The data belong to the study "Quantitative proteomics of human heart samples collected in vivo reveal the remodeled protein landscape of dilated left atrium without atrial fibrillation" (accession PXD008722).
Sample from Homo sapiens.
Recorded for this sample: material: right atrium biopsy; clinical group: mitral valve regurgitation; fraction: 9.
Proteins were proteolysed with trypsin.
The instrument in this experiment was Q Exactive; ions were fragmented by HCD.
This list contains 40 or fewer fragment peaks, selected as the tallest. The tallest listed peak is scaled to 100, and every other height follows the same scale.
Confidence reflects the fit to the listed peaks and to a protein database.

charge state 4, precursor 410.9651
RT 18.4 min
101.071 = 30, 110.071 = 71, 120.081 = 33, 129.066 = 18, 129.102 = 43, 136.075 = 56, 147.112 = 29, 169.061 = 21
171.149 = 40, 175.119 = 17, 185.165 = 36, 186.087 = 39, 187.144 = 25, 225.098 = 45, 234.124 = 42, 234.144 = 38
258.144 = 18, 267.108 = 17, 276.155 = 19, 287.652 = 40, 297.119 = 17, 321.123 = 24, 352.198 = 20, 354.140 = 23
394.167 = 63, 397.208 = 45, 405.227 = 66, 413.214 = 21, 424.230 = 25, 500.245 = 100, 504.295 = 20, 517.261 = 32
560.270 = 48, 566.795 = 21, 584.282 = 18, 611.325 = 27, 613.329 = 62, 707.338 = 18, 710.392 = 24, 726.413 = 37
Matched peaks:
y4 500.245
immonium H 110.071
y5 613.329
immonium Y 136.075
y1-H2O 129.102
y6 726.413
immonium Q 101.071
y1 147.112
a2 187.144
internal-SHE 354.140
y3 413.214
b3 352.198
y2 276.155
y2-H2O 258.144
b5-H2O 584.282
Call: TIHSYQGQIISHEK
Match confidence: confident, 99%
Modified residues: none
Chemical formula: C72H113N21O23
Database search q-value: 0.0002
From protein: Melanoma inhibitory activity protein 2 (MIA2, Q96PC5)
Position in protein: 1053-1066